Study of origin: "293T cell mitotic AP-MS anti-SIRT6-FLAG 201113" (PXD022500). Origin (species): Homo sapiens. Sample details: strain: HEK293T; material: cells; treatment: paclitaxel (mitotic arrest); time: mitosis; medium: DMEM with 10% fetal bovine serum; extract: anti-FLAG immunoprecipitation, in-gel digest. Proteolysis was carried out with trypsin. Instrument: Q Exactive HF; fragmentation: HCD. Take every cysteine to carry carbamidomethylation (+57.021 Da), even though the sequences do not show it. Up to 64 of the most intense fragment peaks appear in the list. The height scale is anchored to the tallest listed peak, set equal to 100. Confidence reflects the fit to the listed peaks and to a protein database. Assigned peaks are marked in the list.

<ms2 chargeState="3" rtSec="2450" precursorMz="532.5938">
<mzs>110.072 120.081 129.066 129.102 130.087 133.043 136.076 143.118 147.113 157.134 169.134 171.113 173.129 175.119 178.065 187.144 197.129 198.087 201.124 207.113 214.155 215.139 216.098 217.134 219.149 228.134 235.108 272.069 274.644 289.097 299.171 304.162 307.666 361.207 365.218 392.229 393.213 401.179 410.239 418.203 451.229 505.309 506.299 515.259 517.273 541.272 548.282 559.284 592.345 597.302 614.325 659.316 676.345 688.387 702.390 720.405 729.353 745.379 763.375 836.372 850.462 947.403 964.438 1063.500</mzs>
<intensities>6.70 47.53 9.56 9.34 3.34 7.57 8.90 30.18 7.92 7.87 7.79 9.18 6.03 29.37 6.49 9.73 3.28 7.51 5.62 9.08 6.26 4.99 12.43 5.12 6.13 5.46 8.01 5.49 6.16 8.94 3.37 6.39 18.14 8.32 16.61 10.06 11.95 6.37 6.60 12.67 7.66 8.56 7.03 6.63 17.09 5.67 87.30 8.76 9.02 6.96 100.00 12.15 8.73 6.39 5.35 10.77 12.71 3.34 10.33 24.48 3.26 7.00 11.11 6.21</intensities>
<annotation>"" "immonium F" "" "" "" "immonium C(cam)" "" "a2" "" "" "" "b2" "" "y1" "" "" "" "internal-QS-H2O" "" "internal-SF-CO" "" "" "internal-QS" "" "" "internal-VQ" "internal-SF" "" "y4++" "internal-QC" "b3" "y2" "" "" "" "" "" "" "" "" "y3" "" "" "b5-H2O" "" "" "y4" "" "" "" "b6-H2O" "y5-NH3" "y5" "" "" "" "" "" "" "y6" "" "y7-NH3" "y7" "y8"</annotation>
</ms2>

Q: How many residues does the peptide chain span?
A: 13 residues in total.

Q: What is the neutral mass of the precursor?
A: (m/z − 1.00728) × 3 = 1594.760 Da.

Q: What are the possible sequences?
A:
  GLQSFVQCQPFER: 99%

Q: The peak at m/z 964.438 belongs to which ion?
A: m/z: 964.438 | Ion: y7 | Description: the last 7 residues (QCQPFER), charge 1+

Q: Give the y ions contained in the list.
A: y1, y2, y3, y4, y5, y6, y7 and y8.

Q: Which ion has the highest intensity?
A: m/z 614.325: b6-H2O, the first 6 residues (GLQSFV), charge 1+ after loss of water.